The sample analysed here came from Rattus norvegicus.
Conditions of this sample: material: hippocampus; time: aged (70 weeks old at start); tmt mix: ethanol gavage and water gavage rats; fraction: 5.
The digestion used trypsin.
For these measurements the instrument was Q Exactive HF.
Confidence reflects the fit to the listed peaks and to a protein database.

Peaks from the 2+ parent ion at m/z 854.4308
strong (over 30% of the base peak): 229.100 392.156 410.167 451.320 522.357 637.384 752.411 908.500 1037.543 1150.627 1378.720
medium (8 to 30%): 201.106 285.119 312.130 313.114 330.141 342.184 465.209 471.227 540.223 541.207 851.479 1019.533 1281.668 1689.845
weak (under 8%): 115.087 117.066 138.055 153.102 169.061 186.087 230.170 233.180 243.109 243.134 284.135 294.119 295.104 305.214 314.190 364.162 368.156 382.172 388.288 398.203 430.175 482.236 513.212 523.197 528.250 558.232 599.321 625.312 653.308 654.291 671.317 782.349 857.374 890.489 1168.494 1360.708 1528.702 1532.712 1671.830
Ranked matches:
* QGGSPMIEGVDDAK[TMTpro] - 99%
Modifications: a TMTpro tag on K14
Chemical formula: C65[13C]7H119N17[15N]2O26S
Monoisotopic mass: 1706.8470 Da
Matched intensity: 80%
Bonds covered: 12 of 13
Observed mass: 1706.847 Da
Order not shown by the fragments: Q1-G2
Labelled peaks: 169.061 b2-NH3 | 186.087 b2 | 201.106 int. PM-CO | 229.100 int. PM | 243.109 b3 | 243.134 int. IE | 305.214 intact tag | 312.130 b4-H2O | 313.114 b4-NH3 | 330.141 b4 | 342.184 int. PMI | 410.167 b5-NH3 | 451.320 y1 | 471.227 int. PMIE | 522.357 y2 | 528.250 int. PMIEG | 540.223 b6-H2O | 541.207 b6-NH3 | 558.232 b6 | 637.384 y3 | 653.308 b7-H2O | 654.291 b7-NH3 | 671.317 b7 | 752.411 y4 | 782.349 b8-H2O | 851.479 y5 | 857.374 b9 | 890.489 y6-H2O | 908.500 y6 | 1019.533 y7-H2O | 1037.543 y7 | 1150.627 y8 | 1168.494 b12-H2O | 1281.668 y9 | 1360.708 y10-H2O | 1378.720 y10